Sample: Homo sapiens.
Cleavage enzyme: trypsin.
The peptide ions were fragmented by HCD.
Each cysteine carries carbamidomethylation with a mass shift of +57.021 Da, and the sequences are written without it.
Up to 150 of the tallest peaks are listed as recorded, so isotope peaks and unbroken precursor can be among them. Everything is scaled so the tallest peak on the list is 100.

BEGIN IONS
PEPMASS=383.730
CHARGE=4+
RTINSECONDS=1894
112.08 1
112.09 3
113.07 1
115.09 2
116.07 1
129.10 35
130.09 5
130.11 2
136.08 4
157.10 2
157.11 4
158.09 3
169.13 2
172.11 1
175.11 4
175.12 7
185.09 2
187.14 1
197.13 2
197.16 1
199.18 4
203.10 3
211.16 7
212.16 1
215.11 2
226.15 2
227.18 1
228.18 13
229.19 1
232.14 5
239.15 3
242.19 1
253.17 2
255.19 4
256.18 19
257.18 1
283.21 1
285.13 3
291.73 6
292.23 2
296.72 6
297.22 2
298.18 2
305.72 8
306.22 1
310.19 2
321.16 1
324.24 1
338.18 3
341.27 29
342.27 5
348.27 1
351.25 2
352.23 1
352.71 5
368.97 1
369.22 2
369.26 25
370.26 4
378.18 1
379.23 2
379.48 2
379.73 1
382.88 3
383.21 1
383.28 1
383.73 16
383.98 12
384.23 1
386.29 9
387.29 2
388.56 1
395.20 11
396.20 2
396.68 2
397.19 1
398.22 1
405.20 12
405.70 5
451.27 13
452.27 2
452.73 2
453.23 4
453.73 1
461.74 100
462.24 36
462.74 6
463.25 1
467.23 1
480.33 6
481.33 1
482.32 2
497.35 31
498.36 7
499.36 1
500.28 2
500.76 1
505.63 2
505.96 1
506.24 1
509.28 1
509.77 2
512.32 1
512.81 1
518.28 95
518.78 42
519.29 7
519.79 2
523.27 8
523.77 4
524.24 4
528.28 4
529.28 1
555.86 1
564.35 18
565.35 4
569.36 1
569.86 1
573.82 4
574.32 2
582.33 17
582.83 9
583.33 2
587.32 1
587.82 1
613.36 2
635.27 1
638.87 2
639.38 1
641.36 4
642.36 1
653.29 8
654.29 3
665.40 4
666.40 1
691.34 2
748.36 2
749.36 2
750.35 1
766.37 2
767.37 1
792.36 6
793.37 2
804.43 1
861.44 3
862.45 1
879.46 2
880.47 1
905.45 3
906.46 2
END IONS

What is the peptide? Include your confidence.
{"RVLKIIREEYGR": "fairly confident, 90%"}

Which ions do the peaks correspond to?
112.09,immonium R-NH3
136.08,immonium Y
157.11,y1-H2O
158.09,y1-NH3
175.12,y1
199.18,internal II-CO
215.11,y2-NH3
227.18,internal II
228.18,a2
229.19,a2 iso1
232.14,y2
239.15,b2-NH3
242.19,internal LK
256.18,b2
257.18,b2 iso1
296.72,b5-H2O^2
305.72,b5^2
306.22,b5^2 iso1
341.27,a3
342.27,a3 iso1
351.25,b3-H2O
352.23,b3-NH3
369.26,b3
370.26,b3 iso1
378.18,y3-NH3
379.23,prec-H2O^4
379.48,prec-NH3^4
379.73,prec-NH3^4 iso1
383.28,internal IIR
383.73,prec^4
383.98,prec^4 iso1
384.23,prec^4 iso2
388.56,y9^3
395.20,y3
396.68,y6-NH3^2
397.19,y6-NH3^2 iso1
405.20,y6^2
405.70,y6^2 iso1
452.73,y7-H2O^2
453.23,y7-NH3^2
453.73,y7-NH3^2 iso1
461.74,y7^2
462.24,y7^2 iso1
462.74,y7^2 iso2
463.25,y7^2 iso3
480.33,b4-NH3
481.33,b4-NH3 iso1
497.35,b4
498.36,b4 iso1
506.24,y4-H2O
509.28,y8-H2O^2
509.77,y8-NH3^2
512.32,internal IIRE
518.28,y8^2
518.78,y8^2 iso1
519.29,y8^2 iso2
519.79,y8^2 iso3
524.24,y4
528.28,internal IREE
529.28,internal IREE iso1
569.36,b9^2
569.86,b9^2 iso1
573.82,y9-NH3^2
574.32,y9-NH3^2 iso1
582.33,y9^2
582.83,y9^2 iso1
583.33,y9^2 iso2
635.27,y5-H2O
638.87,y10^2
639.38,y10^2 iso1
653.29,y5
654.29,y5 iso1
792.36,y6-NH3
793.37,y6-NH3 iso1
905.45,y7-NH3
906.46,y7-NH3 iso1

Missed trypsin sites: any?
Count: 3. Location: after R1, K4 and R7.

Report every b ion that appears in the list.
b2, b3, b4, b5 and b9.